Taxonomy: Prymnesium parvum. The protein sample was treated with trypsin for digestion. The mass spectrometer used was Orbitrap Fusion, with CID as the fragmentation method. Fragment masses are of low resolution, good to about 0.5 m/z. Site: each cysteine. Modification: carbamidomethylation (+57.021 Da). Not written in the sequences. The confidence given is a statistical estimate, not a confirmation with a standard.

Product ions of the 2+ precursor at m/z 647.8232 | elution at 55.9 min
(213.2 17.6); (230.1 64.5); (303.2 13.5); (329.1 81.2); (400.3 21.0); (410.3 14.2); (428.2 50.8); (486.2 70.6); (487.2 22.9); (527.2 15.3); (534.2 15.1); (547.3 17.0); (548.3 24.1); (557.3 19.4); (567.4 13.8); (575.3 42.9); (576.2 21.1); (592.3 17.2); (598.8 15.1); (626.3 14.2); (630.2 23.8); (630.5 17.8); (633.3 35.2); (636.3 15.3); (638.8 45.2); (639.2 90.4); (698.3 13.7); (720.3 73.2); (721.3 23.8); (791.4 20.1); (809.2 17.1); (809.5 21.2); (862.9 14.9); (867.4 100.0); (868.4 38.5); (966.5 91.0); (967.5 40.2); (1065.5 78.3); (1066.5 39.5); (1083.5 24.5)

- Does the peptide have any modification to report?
  Yes, list oxidation on M7.

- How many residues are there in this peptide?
  Residue count: 11.

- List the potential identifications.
  1. TQVVFSM[Oxidation]PVDR, probability 99%

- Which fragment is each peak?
  m/z 213.2: b2-NH3
m/z 230.1: b2
m/z 329.1: b3
m/z 400.3: a4
m/z 410.3: b4-H2O
m/z 428.2: b4
m/z 486.2: y4
m/z 487.2: y4 M+1
m/z 547.3: a5
m/z 557.3: b5-H2O
m/z 575.3: b5
m/z 576.2: b5 M+1
m/z 633.3: y5
m/z 639.2: precursor-H2O++
m/z 720.3: y6
m/z 721.3: y6 M+1
m/z 791.4: b7-H2O
m/z 867.4: y7
m/z 868.4: y7 M+1
m/z 966.5: y8
m/z 967.5: y8 M+1
m/z 1065.5: y9
m/z 1066.5: y9 M+1

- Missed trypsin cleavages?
  No missed cleavages.

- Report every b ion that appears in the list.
  b2, b3, b4 and b5.

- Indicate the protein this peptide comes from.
  Phospholipase B-like (AB1Y20_011495, A0AB34IJY7), residues 328 to 338.

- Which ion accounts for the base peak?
  m/z 867.4 is labelled y7, which refers to the last 7 residues (FSMPVDR), charge 1+.